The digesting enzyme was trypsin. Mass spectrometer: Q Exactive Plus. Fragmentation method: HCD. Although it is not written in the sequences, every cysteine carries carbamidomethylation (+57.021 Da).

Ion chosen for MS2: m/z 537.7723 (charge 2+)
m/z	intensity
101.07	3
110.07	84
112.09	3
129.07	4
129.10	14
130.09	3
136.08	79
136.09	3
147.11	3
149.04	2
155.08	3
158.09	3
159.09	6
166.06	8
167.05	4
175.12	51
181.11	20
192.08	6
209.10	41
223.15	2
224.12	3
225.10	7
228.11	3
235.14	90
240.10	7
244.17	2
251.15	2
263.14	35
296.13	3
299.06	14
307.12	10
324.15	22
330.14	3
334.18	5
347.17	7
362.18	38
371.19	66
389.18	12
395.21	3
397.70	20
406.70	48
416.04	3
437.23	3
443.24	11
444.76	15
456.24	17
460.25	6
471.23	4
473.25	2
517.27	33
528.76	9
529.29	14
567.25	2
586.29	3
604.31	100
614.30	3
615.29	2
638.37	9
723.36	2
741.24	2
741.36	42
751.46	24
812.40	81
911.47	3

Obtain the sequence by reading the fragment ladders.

In neutral form, the 2+ precursor at m/z 537.7723 has a mass of 1073.530 Da.

y ions read from the C-terminal end; the starting point is water plus a proton (19.018):
y1 175.12: +156.10 = R
y3 347.17: +172.05 = perhaps D + G (order unknown)
y4 460.25: +113.08 = L/I
y5 517.27: +57.02 = G
y6 604.31: +87.04 = S
y7 741.36: +137.05 = H
y8 812.40: +71.04 = A
y9 911.47: +99.07 = V
Gap from the last y ion to MH+: 163.07 = Y

b ladder, starting at 1.007 for a proton, read from the N-terminus:
b2 263.14: +262.13 = perhaps V + Y (order unknown)
b3 334.18: +71.04 = A
b4 471.23: +137.05 = H
b6 615.29: +144.06 = perhaps G + S (order unknown)

That gives YVAHSGL(172.05 Da)R; these steps do not settle the rest. Read L as L or I.

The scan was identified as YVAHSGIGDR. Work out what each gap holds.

Gap 172.05 -> GD (172.048)
Peptide mass: 1073.525 Da (calculated).

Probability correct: 0.99
Ions assigned: 175.12 (y1) | 347.17 (y3) | 460.25 (y4) | 517.27 (y5) | 604.31 (y6) | 741.36 (y7) | 371.19 (y7++) | 812.40 (y8) | 406.70 (y8++) | 911.47 (y9) | 456.24 (y9++) | 263.14 (b2) | 334.18 (b3) | 471.23 (b4) | 615.29 (b6) | 158.09 (y1-NH3) | 330.14 (y3-NH3) | 586.29 (y6-H2O) | 723.36 (y7-H2O) | 362.18 (y7-H2O++) | 397.70 (y8-H2O++) | 235.14 (a2) | 443.24 (a4) | 528.76 (parent-H2O++) | 181.11 (internal-AH-CO) | 209.10 (internal-AH) | 225.10 (internal-HS) | 296.13 (internal-AHS) | 395.21 (internal-VAHS) | 110.07 (H immonium) | 112.09 (R-NH3 immonium) | 136.08 (Y immonium)